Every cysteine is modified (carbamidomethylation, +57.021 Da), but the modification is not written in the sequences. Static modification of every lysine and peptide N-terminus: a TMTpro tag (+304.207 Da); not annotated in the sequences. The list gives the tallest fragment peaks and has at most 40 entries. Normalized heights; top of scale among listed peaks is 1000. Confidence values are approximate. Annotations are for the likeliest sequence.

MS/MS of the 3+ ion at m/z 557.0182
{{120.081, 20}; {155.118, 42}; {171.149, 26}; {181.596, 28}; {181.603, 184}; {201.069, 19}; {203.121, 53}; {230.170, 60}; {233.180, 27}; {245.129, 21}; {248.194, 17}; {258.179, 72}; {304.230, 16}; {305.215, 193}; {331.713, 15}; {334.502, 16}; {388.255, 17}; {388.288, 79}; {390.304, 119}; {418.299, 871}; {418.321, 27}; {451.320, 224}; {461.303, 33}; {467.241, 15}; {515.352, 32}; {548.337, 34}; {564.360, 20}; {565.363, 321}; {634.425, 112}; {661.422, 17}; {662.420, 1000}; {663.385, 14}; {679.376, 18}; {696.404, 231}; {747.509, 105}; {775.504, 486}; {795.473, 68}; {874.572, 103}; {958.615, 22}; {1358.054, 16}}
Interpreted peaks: 120.081 imm F, 245.129 int(PF), 305.215 cleaved tag, 390.304 a1, 418.299 b1, 451.320 y1, 515.352 b2, 548.337 y2-17, 565.363 y2, 634.425 a3, 662.420 b3, 679.376 y3-17, 696.404 y3, 747.509 a4, 775.504 b4, 795.473 y4, 874.572 b5
Suggested sequence: LPFIVVMNK (high)
Modified residues: only the fixed ones; Elemental formula: C67[13C]14H135N13[15N]4O17S; Error: +2.0 ppm; Cleavages seen: 8 of 8; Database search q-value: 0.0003; Protein match: GPN-loop GTPase 1 (Gpn1, Q8VCE2); Position in protein: 182-190; Organism: Mus musculus; Observed mass: 1668.033 Da

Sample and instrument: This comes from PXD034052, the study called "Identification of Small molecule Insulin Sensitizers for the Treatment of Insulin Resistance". In terms of species, the sample is from Mus musculus. The sample: multiplex: pooled TMTpro-16plex channels of mixed experimental conditions. Peptides were produced with trypsin as the protease. Fragment spectra were generated by HCD and measured on Orbitrap Eclipse.